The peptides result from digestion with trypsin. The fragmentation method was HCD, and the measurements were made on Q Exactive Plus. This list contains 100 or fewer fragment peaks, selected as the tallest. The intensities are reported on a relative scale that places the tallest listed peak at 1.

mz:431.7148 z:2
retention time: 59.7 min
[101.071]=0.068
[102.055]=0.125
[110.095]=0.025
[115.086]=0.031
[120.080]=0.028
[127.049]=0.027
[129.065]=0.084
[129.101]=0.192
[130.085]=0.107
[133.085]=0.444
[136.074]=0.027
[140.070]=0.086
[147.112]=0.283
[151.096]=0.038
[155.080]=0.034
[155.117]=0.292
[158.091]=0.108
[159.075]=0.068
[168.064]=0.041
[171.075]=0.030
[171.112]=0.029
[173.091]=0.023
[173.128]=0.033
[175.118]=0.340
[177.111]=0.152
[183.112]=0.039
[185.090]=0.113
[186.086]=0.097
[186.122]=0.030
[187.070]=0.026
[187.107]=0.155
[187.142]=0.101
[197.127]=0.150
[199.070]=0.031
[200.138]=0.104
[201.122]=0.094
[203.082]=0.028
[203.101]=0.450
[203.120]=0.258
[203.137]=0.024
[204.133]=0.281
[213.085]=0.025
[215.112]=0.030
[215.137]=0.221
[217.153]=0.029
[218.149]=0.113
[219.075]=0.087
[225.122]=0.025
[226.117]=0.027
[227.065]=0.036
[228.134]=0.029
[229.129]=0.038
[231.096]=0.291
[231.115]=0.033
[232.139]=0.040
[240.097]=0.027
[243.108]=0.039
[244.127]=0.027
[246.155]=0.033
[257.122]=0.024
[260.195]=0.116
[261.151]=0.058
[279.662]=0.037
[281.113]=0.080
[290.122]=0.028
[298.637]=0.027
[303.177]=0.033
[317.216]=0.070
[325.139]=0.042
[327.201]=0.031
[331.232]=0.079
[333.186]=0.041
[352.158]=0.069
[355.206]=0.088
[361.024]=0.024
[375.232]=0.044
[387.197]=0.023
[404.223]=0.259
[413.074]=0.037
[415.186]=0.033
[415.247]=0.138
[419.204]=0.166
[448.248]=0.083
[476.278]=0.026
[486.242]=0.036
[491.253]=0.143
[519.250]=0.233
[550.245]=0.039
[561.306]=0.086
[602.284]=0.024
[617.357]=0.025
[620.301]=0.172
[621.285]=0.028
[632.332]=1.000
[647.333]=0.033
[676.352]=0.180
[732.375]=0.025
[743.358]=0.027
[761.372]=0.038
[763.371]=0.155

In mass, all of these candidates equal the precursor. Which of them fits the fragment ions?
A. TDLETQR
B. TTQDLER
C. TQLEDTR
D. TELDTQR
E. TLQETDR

TELDTQR, labeled D.

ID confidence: almost certain
Marked peaks:
* 632.332 = y5
* 203.101 = a2
* 175.118 = y1
* 231.096 = b2
* 404.223 = y3
* 519.250 = y4
* 102.055 = imm E
* 158.091 = y1-17
* 101.071 = imm Q
* 761.372 = y6
* 303.177 = y2
* 743.358 = y6-18
* 213.085 = b2-18
* 387.197 = y3-17